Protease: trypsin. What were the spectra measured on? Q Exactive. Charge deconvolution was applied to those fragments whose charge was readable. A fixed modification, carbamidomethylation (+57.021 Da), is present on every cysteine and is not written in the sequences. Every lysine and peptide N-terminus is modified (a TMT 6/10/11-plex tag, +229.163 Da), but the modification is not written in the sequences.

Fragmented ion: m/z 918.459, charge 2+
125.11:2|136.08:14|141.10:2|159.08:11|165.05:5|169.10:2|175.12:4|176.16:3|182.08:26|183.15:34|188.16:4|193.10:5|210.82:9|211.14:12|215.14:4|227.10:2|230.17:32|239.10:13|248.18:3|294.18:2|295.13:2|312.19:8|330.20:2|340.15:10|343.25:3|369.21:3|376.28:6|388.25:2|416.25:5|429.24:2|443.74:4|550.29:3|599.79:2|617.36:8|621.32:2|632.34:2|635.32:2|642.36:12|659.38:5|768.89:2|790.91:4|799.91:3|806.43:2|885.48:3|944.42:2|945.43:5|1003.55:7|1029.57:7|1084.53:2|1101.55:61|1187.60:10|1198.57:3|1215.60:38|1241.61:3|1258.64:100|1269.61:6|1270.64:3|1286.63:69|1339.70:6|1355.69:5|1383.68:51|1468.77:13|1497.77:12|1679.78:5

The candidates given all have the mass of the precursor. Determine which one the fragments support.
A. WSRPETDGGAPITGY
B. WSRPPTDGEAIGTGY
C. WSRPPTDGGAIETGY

A, sequence WSRPETDGGAPITGY. Counting the matched b and y ions gives 12 for A, 5 for B and 5 for C.

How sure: 99%
Matched peaks: 182.08: y1+, 239.10: y2+, 340.15: y3+, 550.29: y5+, 621.32: y6+, 416.25: b1+, 659.38: b3+, 885.48: b5+, 1101.55: b7+, 1215.60: b9+, 1286.63: b10+, 1383.68: b11+, 642.36: b3-NH3+, 1084.53: b7-NH3+, 1198.57: b9-NH3+, 1269.61: b10-NH3+, 388.25: a1+, 1187.60: a9+, 1258.64: a10+, 1355.69: a11+, 141.10: int. AP-CO, 159.08: int. TG, 169.10: int. AP, 183.15: int. PI-CO, 211.14: int. PI, 215.14: int. IT, 227.10: int. PE, 294.18: int. PIT-H2O, 312.19: int. PIT, 369.21: int. PITG, 136.08: imm(Y), 230.17: cleaved tag